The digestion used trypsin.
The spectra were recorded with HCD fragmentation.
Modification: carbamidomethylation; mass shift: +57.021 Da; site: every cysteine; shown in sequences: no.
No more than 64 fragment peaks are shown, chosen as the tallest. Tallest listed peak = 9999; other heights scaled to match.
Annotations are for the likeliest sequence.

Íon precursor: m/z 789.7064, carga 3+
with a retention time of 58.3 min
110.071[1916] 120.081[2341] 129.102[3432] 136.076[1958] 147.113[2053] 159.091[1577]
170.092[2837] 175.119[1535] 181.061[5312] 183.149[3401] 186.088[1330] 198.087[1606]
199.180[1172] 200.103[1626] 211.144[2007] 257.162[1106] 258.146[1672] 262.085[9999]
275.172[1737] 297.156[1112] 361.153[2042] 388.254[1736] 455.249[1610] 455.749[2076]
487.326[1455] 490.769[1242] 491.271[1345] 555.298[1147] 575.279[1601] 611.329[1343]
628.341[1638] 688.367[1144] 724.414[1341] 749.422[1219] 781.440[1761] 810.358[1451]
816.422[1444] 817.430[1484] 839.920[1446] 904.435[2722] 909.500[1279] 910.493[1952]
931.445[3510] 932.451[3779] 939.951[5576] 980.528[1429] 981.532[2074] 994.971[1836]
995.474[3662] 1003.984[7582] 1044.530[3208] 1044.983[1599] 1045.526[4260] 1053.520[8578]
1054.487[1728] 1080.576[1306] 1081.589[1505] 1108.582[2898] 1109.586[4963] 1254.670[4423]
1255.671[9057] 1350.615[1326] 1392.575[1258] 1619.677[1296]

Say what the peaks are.
147.113	y1 +K
275.172	y2 +Q
388.254	y3 +L
487.326	y4 +V
749.422	y6 +FD
839.920	y14^2+
904.435	y15^2+ +E
939.951	y16^2+ +A
1003.984	y17^2+ +Q
1053.520	y18^2+ +V
262.085	b2 +NM[Oxidation]
361.153	b3 +V
129.102	y1-H2O
257.162	y2-H2O
258.146	y2-NH3
931.445	y16-NH3^2+
994.971	y17-H2O^2+
995.474	y17-NH3^2+
198.087	b2-CH4SO
297.156	b3-CH4SO
200.103	internal QA
120.081	imm F
159.091	imm W

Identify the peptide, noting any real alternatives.
1. NM[Oxidation]VQAEQERDASGWFDVLQK | near certain, 99%

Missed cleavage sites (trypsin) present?
1 found, after R9.

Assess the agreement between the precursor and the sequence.
That is an error of +0.5 ppm, since the calculated m/z is 789.7060.

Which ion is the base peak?
mz=262.085; ion=b2; description=the first 2 residues (NM), charge 1+